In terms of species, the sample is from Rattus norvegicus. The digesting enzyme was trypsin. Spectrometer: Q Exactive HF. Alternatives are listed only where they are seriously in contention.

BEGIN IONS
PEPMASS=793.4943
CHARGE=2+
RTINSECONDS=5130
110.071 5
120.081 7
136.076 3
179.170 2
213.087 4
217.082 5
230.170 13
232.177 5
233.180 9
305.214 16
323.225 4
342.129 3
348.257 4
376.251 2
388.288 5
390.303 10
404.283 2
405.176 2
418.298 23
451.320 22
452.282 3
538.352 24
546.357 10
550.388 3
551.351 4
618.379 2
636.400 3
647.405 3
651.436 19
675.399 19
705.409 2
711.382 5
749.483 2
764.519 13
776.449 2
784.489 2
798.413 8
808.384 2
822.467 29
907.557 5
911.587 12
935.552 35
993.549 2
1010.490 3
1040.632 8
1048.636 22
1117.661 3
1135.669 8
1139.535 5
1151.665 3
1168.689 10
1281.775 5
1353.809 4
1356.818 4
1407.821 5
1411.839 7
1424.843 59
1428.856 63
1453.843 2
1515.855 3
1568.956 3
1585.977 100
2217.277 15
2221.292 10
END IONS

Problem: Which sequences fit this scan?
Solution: (tmtpro)-LQEFLLSK(tmtpro)
Confidence: 99%

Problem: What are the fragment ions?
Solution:
- 1585.98: precursor
- 935.55: b5
- 822.47: b4
- 538.35: y2
- 418.30: b1
- 1048.64: b6
- 451.32: y1
- 675.40: b3
- 651.44: y3
- 305.21: intact tag
- 764.52: y4
- 911.59: y5
- 1168.69: y7
- 546.36: b2
- 390.30: a1
- 1135.67: b7
- 1040.63: y6
- 120.08: Imm-F
- 907.56: a5
- 647.41: a3
- 1151.67: y7-NH3
- 1117.66: b7-H2O
- 405.18: int. QEF
- 784.49: precursor-H2O(2+)
Probably co-isolated: (tmtpro)-ALESPERPFLAILGGAK(tmtpro) (3+), giving b3 618.38, y4 636.40, b4 705.41, y5 749.48, b11 1515.86